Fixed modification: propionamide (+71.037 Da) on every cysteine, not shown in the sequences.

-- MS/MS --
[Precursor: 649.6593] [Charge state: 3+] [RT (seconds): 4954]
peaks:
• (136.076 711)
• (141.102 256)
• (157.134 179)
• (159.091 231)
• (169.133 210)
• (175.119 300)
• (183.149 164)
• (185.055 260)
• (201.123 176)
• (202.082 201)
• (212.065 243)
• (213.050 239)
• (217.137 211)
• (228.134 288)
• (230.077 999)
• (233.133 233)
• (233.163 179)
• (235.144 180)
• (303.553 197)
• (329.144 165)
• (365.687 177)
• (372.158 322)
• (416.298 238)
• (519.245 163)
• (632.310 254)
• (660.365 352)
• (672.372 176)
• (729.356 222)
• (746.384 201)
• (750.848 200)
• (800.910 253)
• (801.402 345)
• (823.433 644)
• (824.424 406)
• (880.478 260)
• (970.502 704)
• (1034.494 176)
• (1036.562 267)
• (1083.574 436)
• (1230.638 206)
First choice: DNVQM[+15.9949]LFLFYEDIKR
ID confidence: 0.99
Modified residues: oxidation on M5 | Theoretical neutral mass: 1945.9608 Da | Precursor mass error: -2.4 ppm | Backbone bonds with an ion: 10 of 14 | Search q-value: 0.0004 | Organism: Bos taurus | Observed mass: 1945.956 Da | Order taken from the database: D1-N2, Q4-M5, E11-D12, I13-K14
Matched peaks:
  136.08 immonium Y
  175.12 y1+
  202.08 a2+
  212.07 b2-H2O+
  213.05 b2-NH3+
  228.13 internal-VQ
  230.08 b2+
  329.14 b3+
  416.30 y3+
  660.37 y5+
  672.37 y10++
  800.91 y12-H2O++
  801.40 y12-NH3++
  823.43 y6+
  970.50 y7+
  1083.57 y8+
  1230.64 y9+

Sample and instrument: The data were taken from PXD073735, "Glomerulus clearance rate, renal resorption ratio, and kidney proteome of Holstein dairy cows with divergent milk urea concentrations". Sample species: Bos taurus. The sample: strain: German Holstein; material: kidney cortex and medulla; medium: total mixed ration, 15% crude protein. Digest: trypsin. Instrument for these spectra: Q Exactive HF.